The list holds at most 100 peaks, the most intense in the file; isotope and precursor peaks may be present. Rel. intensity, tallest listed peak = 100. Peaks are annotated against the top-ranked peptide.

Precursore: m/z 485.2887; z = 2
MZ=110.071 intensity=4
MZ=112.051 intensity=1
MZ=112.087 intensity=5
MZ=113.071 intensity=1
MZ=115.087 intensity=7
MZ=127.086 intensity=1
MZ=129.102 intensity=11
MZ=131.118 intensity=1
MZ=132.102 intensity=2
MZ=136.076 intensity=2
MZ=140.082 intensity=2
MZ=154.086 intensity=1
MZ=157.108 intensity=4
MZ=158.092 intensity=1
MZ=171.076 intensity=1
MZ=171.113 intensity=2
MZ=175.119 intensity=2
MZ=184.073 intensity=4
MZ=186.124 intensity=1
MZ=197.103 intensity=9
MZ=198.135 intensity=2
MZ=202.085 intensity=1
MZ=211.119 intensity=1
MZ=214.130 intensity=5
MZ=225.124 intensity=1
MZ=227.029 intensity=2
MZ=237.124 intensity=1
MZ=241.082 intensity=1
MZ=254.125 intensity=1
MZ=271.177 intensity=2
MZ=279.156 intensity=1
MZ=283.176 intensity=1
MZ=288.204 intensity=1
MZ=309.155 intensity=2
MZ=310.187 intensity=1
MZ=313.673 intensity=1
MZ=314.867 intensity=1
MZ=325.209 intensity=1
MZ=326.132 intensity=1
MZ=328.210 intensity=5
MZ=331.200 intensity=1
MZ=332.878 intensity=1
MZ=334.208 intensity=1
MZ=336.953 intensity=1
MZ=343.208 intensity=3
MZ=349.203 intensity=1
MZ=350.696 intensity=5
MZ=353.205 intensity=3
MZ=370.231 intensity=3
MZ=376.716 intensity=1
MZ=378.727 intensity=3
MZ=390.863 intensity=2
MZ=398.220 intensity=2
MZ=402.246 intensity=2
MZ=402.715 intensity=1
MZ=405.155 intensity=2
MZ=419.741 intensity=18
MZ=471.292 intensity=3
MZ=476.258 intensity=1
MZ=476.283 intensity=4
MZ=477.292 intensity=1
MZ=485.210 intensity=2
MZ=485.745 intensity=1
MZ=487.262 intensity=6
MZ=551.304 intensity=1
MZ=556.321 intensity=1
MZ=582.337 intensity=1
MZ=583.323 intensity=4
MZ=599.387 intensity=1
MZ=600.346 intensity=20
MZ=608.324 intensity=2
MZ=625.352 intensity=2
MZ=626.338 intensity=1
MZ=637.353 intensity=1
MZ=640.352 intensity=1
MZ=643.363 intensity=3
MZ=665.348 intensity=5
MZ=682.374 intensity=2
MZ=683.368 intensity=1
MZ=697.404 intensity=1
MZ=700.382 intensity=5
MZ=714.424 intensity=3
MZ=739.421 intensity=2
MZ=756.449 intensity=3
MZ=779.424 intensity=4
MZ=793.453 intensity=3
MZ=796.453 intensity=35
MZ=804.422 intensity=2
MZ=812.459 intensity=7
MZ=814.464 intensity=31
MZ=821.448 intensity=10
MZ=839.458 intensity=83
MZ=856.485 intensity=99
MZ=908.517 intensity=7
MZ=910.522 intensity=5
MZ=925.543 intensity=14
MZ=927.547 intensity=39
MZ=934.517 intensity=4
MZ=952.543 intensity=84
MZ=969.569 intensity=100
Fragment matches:
  112.087 immonium R-17
  132.102 y1
  197.103 b2-17
  214.130 b2
  271.177 y2-17
  288.204 y2
  353.205 b3-17
  370.231 b3
  378.727 y7^2
  402.246 y4
  419.741 b8^2
  476.283 precursor-18^2
  551.304 b5-17
  582.337 y6-18
  583.323 y6-17
  600.346 y6
  608.324 b6-17
  625.352 b6
  665.348 b7-17
  682.374 b7
  739.421 y7-17
  756.449 y7
  821.448 b8-17
  969.569 precursor
Potential peptides: {"GRRPTGGRL": "fairly confident, 90%"}
PTMs: none
Precursor error: +0.1 ppm
Backbone bonds with an ion: 6 of 8
Taxon: Homo sapiens
Order not shown by the fragments: G1-R2, P4-T5

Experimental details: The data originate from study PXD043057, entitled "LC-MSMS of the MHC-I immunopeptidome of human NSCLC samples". The material is from Homo sapiens. Prep note: protease digestion skipped. Instrument | orbitrap.